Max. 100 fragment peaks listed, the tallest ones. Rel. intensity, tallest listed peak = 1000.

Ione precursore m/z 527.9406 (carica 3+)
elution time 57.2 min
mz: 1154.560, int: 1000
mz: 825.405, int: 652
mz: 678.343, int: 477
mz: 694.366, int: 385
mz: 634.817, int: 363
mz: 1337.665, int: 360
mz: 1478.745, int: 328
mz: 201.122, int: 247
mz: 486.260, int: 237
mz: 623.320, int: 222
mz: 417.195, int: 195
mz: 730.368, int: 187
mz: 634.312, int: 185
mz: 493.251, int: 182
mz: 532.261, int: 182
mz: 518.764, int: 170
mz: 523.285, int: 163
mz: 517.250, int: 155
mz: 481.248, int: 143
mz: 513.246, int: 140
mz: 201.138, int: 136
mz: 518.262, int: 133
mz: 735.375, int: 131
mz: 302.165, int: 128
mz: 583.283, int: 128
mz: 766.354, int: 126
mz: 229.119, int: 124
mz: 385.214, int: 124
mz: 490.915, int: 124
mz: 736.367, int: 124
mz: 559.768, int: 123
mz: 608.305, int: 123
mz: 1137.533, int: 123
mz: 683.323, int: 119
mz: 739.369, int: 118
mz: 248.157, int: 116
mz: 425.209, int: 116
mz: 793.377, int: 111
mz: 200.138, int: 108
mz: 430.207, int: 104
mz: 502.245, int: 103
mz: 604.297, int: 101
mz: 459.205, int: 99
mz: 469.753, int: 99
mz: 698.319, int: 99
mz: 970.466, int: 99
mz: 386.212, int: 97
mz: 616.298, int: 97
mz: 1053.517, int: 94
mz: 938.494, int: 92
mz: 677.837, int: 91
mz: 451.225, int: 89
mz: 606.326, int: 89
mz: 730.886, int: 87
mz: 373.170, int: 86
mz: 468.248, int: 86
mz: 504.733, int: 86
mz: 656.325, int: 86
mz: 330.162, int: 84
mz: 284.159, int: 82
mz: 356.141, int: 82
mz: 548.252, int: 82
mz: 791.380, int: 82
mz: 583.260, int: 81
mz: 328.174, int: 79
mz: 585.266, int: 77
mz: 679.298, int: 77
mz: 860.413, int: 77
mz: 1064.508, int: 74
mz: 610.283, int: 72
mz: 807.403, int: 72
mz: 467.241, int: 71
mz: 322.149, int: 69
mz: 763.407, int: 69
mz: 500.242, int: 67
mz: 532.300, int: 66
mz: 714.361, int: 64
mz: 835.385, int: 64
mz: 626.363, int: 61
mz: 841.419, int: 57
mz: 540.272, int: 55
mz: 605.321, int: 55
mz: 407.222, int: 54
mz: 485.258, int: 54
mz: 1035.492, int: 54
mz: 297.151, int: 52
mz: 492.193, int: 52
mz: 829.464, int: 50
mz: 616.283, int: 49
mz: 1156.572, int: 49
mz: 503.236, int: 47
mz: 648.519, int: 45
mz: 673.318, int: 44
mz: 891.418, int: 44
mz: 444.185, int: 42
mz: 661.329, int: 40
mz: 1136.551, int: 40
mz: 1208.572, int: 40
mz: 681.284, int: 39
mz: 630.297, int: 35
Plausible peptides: {"NISITDLMAHTHTK": 0.99}
Modified residues: none
Molecular formula: C67H112N20O22S
Calculated mass: 1580.7981 Da
Mass error: +1.2 ppm
Matched intensity: 37%
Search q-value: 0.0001
Species: Flavobacterium johnsoniae
Order taken from the database: N1-I2, S3-I4, T13-K14
Peaks accounted for: 248.16 -> y2, 385.21 -> y3, 486.26 -> y4, 623.32 -> y5, 694.37 -> y6, 825.41 -> y7, 938.49 -> y8, 469.75 -> y8^2, 1053.52 -> y9, 1154.56 -> y10, 677.84 -> y12^2, 468.25 -> y4-H2O, 605.32 -> y5-H2O, 807.40 -> y7-H2O, 1035.49 -> y9-H2O, 518.26 -> y9-H2O^2, 1136.55 -> y10-H2O, 1137.53 -> y10-NH3, 1337.67 -> y12-NH3, 297.15 -> b3-H2O, 540.27 -> b10-NH3^2, 200.14 -> a2, 330.16 -> internal ITD, 417.20 -> internal SITD, 518.76 -> y9-H2O^2 isotope

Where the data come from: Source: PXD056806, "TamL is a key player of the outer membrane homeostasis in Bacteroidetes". Species: Flavobacterium johnsoniae. The sample: medium: CYE medium. Digestion of the proteins employed trypsin. Mass spectrometer used: timsTOF Pro.